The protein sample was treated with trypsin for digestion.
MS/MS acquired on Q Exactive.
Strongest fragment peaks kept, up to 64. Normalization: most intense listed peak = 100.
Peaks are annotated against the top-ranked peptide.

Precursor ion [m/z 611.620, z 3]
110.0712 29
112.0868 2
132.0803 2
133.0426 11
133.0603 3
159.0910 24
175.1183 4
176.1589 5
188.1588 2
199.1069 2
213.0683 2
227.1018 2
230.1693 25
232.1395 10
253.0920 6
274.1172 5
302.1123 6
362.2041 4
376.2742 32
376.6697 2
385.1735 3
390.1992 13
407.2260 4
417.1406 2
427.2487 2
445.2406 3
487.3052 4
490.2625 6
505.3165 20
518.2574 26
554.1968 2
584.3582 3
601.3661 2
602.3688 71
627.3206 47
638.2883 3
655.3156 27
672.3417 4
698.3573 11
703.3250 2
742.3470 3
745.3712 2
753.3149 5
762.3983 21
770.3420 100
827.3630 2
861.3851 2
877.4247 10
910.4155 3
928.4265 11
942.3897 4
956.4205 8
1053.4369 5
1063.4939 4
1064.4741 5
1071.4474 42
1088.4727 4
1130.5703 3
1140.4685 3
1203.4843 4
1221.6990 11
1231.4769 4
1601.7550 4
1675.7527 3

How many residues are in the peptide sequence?
The peptide is 10 residues long.

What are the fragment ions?
376.2742,y1
505.3165,y2
602.3688,y3
762.3983,y4
877.4247,y5
1063.4939,y6
390.1992,b1
518.2574,b2
655.3156,b3
770.3420,b4
956.4205,b5
1071.4474,b6
1231.4769,b7
487.3052,y2-H2O
584.3582,y3-H2O
745.3712,y4-NH3
638.2883,b3-NH3
753.3149,b4-NH3
376.6697,b4-H2O^2
1053.4369,b6-H2O
362.2041,a1
490.2625,a2
627.3206,a3
742.3470,a4
928.4265,a5
1203.4843,a7
199.1069,int. PE-CO
227.1018,int. PE
253.0920,int. HD
274.1172,int. DW-CO
302.1123,int. DW
417.1406,int. DWD
554.1968,int. HDWD
110.0712,imm(H)
133.0426,imm(C(cam))
159.0910,imm(W)
230.1693,cleaved tag

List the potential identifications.
(tmt)-C(cam)QHDWDC(cam)PEK(tmt) [0.99]

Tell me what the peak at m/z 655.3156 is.
Identity of m/z 655.3156: b3 - the first 3 residues (CQH), charge 1+.